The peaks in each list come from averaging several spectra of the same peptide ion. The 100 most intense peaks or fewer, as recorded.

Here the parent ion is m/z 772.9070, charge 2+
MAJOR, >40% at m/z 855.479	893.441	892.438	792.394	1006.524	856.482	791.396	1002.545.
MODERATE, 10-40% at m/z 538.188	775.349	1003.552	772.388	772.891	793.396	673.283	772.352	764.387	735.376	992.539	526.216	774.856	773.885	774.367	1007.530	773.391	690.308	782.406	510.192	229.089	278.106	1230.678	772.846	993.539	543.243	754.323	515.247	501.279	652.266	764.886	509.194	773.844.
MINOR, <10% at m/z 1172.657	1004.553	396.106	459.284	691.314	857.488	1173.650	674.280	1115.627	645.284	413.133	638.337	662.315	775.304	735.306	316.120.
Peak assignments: b2+ 229.089, b3+ 316.120, b5-NH3+ 413.133, y4+ 459.284, a6+ 515.247, b6-NH3+ 526.216, b6+ 543.243, PEGIQI internal 638.337, a7+ 662.315, b7-NH3+ 673.283, b7-NH3+ isotope 674.280, b7+ 690.308, b7+ isotope 691.314, precursor-NH3++ 764.387, precursor-NH3++ isotope 764.886, precursor++ 772.891, precursor++ isotope 773.391, precursor++ 2nd isotope 773.885, y8+ 855.479, y8+ isotope 856.482, y8+ 2nd isotope 857.488, y9+ 1002.545, y9+ isotope 1003.552, y9+ 2nd isotope 1004.553, y10+ 1115.627, y11+ 1172.657, y11+ isotope 1173.650
Hits: {"NNSGGLFPEGIQIAK": "almost certain"}
PTMs: none
Intensity explained: 41%
Order not fixed by the main ion series: P8-I11, Q12-K15

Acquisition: Derived from Zea mays. The method of fragmentation was CID.